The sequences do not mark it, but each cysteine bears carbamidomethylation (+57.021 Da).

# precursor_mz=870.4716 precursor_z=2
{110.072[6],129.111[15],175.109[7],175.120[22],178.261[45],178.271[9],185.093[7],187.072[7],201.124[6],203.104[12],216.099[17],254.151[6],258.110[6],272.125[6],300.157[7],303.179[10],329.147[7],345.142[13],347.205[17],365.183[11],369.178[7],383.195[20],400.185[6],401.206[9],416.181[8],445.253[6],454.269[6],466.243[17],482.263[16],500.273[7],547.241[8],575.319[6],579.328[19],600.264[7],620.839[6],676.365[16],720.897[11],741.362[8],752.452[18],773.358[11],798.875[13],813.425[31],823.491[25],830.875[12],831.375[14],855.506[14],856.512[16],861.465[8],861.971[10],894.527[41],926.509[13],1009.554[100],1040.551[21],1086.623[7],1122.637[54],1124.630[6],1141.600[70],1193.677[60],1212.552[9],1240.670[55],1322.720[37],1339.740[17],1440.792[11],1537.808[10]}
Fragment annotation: 175.120 y1 | 347.205 y3 | 575.319 y5 | 676.365 y6 | 813.425 y7 | 926.509 y8 | 1040.551 y9 | 1141.600 y10 | 1240.670 y11 | 620.839 y11 2+ | 1339.740 y12 | 1440.792 y13 | 720.897 y13 2+ | 187.072 b2 | 300.157 b3 | 401.206 b4 | 500.273 b5 | 1322.720 y12-NH3 | 383.195 b4-H2O | 482.263 b5-H2O | 861.465 parent-H2O 2+ | 466.243 internal TNLH | 110.072 imm(H) | 861.971 parent-H2O 2+ M+1
Best match: EGITVVTNLHTLDTAR
Confidence: 0.99
Mods: none | Molecular formula: C74H126N22O26 | Calculated mass: 1738.9214 Da | Bonds covered: 12 of 15 | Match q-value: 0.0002

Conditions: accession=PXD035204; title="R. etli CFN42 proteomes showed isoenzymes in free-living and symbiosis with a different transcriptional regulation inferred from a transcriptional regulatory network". Sample organism: Rhizobium etli CFN 42. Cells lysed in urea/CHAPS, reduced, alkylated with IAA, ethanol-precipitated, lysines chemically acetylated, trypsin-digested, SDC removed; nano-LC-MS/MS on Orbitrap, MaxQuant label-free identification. Experimental condition: strain: CFN42; material: bacteroids from root nodules; setting: symbiosis with Phaseolus vulgaris; time: 18 days post-inoculation. Proteins were proteolysed with trypsin. Peptides were fragmented with HCD and the spectra were recorded on LTQ.